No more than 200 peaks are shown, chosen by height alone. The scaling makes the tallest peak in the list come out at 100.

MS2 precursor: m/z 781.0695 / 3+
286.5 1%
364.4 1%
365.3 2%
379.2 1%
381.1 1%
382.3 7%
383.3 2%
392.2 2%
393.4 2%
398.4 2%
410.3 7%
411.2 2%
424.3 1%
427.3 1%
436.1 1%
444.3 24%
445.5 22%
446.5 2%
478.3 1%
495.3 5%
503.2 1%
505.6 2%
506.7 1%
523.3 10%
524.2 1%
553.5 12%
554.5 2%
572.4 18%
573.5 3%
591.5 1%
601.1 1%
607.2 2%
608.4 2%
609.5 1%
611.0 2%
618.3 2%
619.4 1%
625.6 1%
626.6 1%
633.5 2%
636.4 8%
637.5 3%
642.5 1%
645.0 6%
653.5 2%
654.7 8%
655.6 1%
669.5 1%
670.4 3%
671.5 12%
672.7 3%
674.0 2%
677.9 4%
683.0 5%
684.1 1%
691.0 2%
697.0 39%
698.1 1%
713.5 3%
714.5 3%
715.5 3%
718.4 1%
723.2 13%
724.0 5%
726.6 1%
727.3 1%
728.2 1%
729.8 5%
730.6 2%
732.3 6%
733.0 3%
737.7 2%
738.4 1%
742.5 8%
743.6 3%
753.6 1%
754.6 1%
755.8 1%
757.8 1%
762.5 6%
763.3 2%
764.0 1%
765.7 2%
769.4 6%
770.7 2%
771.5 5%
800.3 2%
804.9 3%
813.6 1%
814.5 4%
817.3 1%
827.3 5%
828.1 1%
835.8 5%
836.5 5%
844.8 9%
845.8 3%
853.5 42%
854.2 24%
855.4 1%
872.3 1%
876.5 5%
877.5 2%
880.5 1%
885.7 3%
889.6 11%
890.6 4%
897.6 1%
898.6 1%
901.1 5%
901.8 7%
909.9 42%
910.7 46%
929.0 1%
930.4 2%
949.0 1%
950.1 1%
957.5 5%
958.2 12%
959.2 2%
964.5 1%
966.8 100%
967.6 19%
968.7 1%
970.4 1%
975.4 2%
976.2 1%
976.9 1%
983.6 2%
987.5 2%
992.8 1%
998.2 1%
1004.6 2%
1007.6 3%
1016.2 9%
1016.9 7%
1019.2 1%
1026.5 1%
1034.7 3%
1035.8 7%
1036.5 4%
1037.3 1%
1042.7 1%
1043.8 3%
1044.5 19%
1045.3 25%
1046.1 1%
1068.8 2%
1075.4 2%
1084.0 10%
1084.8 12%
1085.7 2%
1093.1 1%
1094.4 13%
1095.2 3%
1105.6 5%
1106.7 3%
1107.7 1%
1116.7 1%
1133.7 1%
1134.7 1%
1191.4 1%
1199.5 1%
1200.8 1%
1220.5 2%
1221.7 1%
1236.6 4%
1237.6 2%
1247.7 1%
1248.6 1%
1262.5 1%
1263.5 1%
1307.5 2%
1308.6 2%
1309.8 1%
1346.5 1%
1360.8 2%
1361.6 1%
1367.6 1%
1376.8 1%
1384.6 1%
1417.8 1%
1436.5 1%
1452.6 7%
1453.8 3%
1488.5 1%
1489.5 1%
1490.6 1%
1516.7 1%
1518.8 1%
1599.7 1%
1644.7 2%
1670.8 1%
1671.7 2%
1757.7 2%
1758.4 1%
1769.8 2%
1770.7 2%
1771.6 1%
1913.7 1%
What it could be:
1) GPVGVILFNHSDTDFAVKPGDR (0.99)
Mass error: +0.2 ppm
Backbone bonds with an ion: 15 of 21
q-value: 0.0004
Identified fragments: 382.3 (a5) | 410.3 (b5) | 411.2 (b5 isotope) | 444.3 (y4) | 523.3 (b6) | 524.2 (b6 isotope) | 553.5 (y10++) | 572.4 (y5) | 573.5 (y5 isotope) | 636.4 (b7) | 637.5 (b7 isotope) | 654.7 (y12++) | 671.5 (y6) | 672.7 (y6 isotope) | 697.0 (y19+++) | 723.2 (y13++) | 742.5 (y7) | 743.6 (y7 isotope) | 844.8 (y15-H2O++ or y15-NH3++) | 853.5 (y15++) | 876.5 (b17-H2O++) | 885.7 (b17++) | 889.6 (y8) | 890.6 (y8 isotope) | 901.1 (y16-H2O++) | 909.9 (y16++) | 957.5 (y17-H2O++) | 966.8 (y17++) | 1016.2 (y18++) | 1034.7 (b10) | 1044.5 (y19++) | 1084.0 (b21++) | 1094.4 (y20++) | 1105.6 (y10) | 1106.7 (y10 isotope) | 1236.6 (b12) | 1237.6 (b12 isotope) | 1452.6 (b14) | 1453.8 (b14 isotope)

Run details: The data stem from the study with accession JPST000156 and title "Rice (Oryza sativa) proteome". Species: Oryza sativa. Experimental condition: material: undifferentiated cultured cells; extract: tryptic digest. The proteins were cleaved with trypsin. What were the spectra measured on? LTQ Orbitrap. The fragment scans are low resolution (about ±0.5 m/z).